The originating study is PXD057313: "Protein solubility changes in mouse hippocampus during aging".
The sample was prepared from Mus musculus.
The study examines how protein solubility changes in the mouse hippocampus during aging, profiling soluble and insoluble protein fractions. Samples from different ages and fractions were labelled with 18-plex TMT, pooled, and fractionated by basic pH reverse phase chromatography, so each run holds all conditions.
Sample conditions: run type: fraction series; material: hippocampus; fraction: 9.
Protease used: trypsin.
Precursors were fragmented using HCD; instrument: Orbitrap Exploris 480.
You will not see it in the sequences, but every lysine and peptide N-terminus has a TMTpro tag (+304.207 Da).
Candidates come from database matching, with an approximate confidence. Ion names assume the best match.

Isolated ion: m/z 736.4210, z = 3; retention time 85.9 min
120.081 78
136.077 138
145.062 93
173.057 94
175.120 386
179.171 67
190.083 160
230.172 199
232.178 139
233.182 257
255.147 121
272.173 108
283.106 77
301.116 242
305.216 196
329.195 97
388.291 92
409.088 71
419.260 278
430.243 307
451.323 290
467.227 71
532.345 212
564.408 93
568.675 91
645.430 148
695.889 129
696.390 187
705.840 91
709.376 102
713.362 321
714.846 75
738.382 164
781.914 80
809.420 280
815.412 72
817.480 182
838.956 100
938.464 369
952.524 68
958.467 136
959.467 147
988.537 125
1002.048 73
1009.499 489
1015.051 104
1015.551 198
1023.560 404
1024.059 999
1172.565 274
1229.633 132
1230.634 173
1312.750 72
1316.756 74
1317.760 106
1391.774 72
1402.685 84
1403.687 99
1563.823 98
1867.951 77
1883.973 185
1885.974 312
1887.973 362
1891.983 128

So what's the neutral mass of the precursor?
Computed: 2206.241 Da. Method: (m/z − 1.00728) × 3.

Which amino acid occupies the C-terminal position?
Arginine, symbol R.

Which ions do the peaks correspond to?
175.120: y1
272.173: y2
329.195: y3
430.243: y4
713.362: y7
958.467: y10
695.889: y11 2+
781.914: y13 2+
419.260: b1
532.345: b2
645.430: b3
817.480: b5
255.147: y2-NH3
305.216: intact tag
696.390: y11 2+ 13C
959.467: y10 13C

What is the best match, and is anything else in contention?
#1 NLLGDKGSTPGETGPR (secure, 99%)